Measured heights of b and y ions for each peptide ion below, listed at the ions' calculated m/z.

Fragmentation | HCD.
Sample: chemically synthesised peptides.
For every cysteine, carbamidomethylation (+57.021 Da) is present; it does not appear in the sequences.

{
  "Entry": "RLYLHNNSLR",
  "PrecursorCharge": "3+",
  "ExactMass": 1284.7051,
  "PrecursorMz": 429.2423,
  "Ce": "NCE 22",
  "MZ": [175.1190, 217.1315, 245.1426, 270.1924, 273.6736, 288.2030, 302.1641, 342.2030, 370.6935, 375.2350, 399.2245, 427.2356, 433.2558, 456.2459, 489.2780, 499.7620, 508.7672, 546.3398, 556.3040, 565.3093, 603.3209, 683.3987, 740.3798, 853.4639, 1016.5272],
  "height": [137, 2, 5, 19, 4, 41, 38, 1000, 371, 149, 454, 19, 118, 182, 339, 80, 22, 623, 26, 32, 684, 56, 52, 5, 5],
  "ion": ["y(1)", "b(3)++", "y(4)++", "b(2)", "b(4)++", "y(2)", "y(5)++", "b(5)++", "y(6)++", "y(3)", "b(6)++", "y(7)++", "b(3)", "b(7)++", "y(4)", "b(8)++", "y(8)++", "b(4)", "b(9)++", "y(9)++", "y(5)", "b(5)", "y(6)", "y(7)", "y(8)"]
}

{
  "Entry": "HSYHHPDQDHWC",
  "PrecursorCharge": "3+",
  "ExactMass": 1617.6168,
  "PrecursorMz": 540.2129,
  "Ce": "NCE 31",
  "MZ": [179.0485, 225.0982, 331.6433, 365.1278, 388.1616, 437.6832, 479.1796, 501.7125, 502.1867, 525.2205, 547.7090, 559.2260, 616.2385, 617.2137, 627.7554, 662.2794, 697.7702, 720.7950, 741.2862, 745.2722, 860.2992, 874.3591, 957.3519, 1094.4109, 1117.4446, 1254.5035],
  "height": [624, 417, 448, 389, 337, 106, 695, 28, 169, 1000, 146, 576, 99, 28, 965, 548, 104, 33, 333, 149, 229, 30, 917, 103, 349, 29],
  "ion": ["y(1)", "b(2)", "b(5)++", "y(2)", "b(3)", "b(7)++", "y(7)++", "b(8)++", "y(3)", "b(4)", "y(8)++", "b(9)++", "y(9)++", "y(4)", "b(10)++", "b(5)", "y(10)++", "b(11)++", "y(11)++", "y(5)", "y(6)", "b(7)", "y(7)", "y(8)", "b(9)", "b(10)"]
}

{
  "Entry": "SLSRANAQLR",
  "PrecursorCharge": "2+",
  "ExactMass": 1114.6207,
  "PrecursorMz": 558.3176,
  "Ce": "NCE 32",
  "MZ": [175.1190, 201.1234, 258.1505, 288.2030, 315.1719, 414.7436, 416.2616, 458.2596, 515.2936, 601.3416, 629.3365, 672.3787, 700.3737, 828.4323, 941.5163],
  "height": [765, 252, 95, 76, 112, 70, 93, 138, 91, 89, 90, 1000, 145, 333, 236],
  "ion": ["y(1)", "b(2)", "b(5)++", "y(2)", "b(6)++", "y(7)++", "y(3)", "y(8)++", "b(5)", "y(5)", "b(6)", "y(6)", "b(7)", "b(8)", "b(9)"]
}

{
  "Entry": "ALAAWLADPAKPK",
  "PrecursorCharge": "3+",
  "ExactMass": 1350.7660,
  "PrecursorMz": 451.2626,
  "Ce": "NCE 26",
  "MZ": [147.1128, 185.1284, 244.1656, 256.1656, 270.6788, 327.2027, 328.1923, 363.7109, 372.2605, 420.2529, 513.2820, 513.2925, 540.3504, 548.8111, 554.8111, 584.3297, 626.3661, 640.8717, 655.3774, 697.4032, 726.4145, 839.4985, 1025.5779, 1096.6150],
  "height": [27, 625, 234, 231, 236, 81, 71, 35, 34, 110, 495, 495, 549, 296, 93, 1000, 51, 75, 199, 9, 401, 199, 25, 5],
  "ion": ["y(1)", "b(2)", "y(2)", "b(3)", "y(5)++", "b(4)", "y(6)++", "y(7)++", "y(3)", "y(8)++", "b(5)", "y(9)++", "y(5)", "y(10)++", "b(11)++", "y(11)++", "b(6)", "y(12)++", "y(6)", "b(7)", "y(7)", "y(8)", "y(9)", "y(10)"]
}

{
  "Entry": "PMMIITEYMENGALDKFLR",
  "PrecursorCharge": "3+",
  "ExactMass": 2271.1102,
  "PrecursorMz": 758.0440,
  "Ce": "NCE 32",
  "MZ": [175.1190, 229.1005, 288.2030, 360.1410, 435.2714, 460.2716, 473.2251, 517.2931, 563.3664, 581.8144, 586.3091, 647.3347, 678.3933, 687.3568, 728.8663, 791.4774, 793.3876, 816.3994, 843.9114, 862.5145, 900.4535, 919.5359, 956.9955, 979.4628, 1022.5157, 1033.5789, 1088.0360, 1162.6215, 1293.6620, 1456.7253],
  "height": [374, 1000, 161, 824, 129, 65, 425, 70, 213, 47, 192, 79, 162, 52, 153, 179, 170, 77, 435, 127, 549, 342, 193, 68, 242, 289, 78, 272, 222, 67],
  "ion": ["y(1)", "b(2)", "y(2)", "b(3)", "y(3)", "y(8)++", "b(4)", "y(9)++", "y(4)", "y(10)++", "b(5)", "y(11)++", "y(5)", "b(6)", "y(12)++", "y(6)", "y(13)++", "b(7)", "y(14)++", "y(7)", "y(15)++", "y(8)", "y(16)++", "b(8)", "y(17)++", "y(9)", "y(18)++", "y(10)", "y(11)", "y(12)"]
}

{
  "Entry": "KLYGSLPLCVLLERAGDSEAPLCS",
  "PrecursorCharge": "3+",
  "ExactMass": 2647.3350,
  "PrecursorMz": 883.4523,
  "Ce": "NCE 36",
  "MZ": [106.0499, 242.1863, 266.0805, 379.1646, 380.2236, 405.2496, 462.2711, 476.2173, 516.7809, 547.2545, 549.3031, 662.3872, 821.9711, 857.4896, 872.5240, 943.5139, 987.0298, 1032.5547, 1051.5511, 1087.0697, 1131.6230, 1135.5961, 1192.1382],
  "height": [32, 57, 1000, 60, 20, 57, 19, 573, 25, 77, 57, 267, 31, 23, 48, 112, 31, 28, 231, 335, 36, 32, 73],
  "ion": ["y(1)", "b(2)", "y(2)", "y(3)", "b(7)++", "b(3)", "b(4)", "y(4)", "b(9)++", "y(5)", "b(5)", "b(6)", "b(14)++", "b(15)++", "b(8)", "b(17)++", "b(18)++", "b(9)", "b(19)++", "b(20)++", "b(10)", "b(21)++", "b(22)++"]
}

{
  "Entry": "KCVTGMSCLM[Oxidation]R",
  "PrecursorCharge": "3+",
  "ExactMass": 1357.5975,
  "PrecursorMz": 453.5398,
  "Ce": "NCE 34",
  "MZ": [175.1190, 218.1228, 289.1329, 298.1382, 322.1544, 341.6542, 382.6751, 388.2013, 435.2384, 489.2490, 546.2704, 595.2690, 677.3109, 682.3011, 764.3430],
  "height": [1000, 29, 76, 137, 310, 62, 41, 80, 561, 69, 732, 272, 212, 411, 37],
  "ion": ["y(1)", "y(3)++", "b(2)", "y(4)++", "y(2)", "y(5)++", "b(7)++", "b(3)", "y(3)", "b(4)", "b(5)", "y(4)", "b(6)", "y(5)", "b(7)"]
}

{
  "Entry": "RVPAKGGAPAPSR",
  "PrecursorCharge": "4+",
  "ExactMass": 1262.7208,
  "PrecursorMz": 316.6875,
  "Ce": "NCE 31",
  "MZ": [175.1190, 180.1055, 256.1768, 262.1510, 264.1505, 276.6844, 305.1952, 333.7059, 353.2296, 359.2037, 369.2245, 417.7509, 424.2667, 430.2408, 453.2694, 527.2936, 552.3616, 609.3831, 666.4045, 737.4417],
  "height": [268, 199, 262, 260, 3, 21, 15, 46, 9, 1000, 478, 9, 241, 64, 9, 6, 135, 16, 6, 14],
  "ion": ["y(1)", "y(3)++", "b(2)", "y(2)", "y(5)++", "b(5)++", "b(6)++", "b(7)++", "b(3)", "y(3)", "b(8)++", "b(9)++", "b(4)", "y(4)", "b(10)++", "y(5)", "b(5)", "b(6)", "b(7)", "b(8)"]
}